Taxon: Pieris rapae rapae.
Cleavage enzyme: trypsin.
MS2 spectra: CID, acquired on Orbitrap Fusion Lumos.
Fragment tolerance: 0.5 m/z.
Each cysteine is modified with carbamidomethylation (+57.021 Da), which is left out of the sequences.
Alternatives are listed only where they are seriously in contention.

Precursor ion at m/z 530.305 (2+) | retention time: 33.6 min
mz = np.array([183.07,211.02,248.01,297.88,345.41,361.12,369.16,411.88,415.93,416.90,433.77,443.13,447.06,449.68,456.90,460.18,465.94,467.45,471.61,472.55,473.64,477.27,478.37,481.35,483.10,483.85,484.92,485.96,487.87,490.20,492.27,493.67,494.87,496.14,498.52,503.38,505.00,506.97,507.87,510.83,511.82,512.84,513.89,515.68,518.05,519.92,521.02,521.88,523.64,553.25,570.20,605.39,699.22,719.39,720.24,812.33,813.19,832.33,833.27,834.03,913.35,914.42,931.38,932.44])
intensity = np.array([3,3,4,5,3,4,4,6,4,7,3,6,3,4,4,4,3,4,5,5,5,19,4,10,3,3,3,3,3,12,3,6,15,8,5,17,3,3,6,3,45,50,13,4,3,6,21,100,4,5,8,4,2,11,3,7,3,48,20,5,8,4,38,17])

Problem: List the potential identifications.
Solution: KVINDEITK - 0.99

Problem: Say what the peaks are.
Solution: 211.02 [b2-NH3]; 248.01 [y2]; 361.12 [y3]; 490.20 [y4]; 521.02 [precursor-H2O(2+)]; 553.25 [b5-NH3]; 570.20 [b5]; 699.22 [b6]; 719.39 [y6]; 720.24 [y6 M+1]; 812.33 [b7]; 813.19 [b7 M+1]; 832.33 [y7]; 833.27 [y7 M+1]; 913.35 [b8]; 931.38 [y8]; 932.44 [y8 M+1]

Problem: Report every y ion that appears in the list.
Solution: y2, y3, y4, y6, y7 and y8.

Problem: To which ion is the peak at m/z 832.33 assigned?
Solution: What appears at m/z 832.33 is y7, namely the last 7 residues (INDEITK), charge 1+.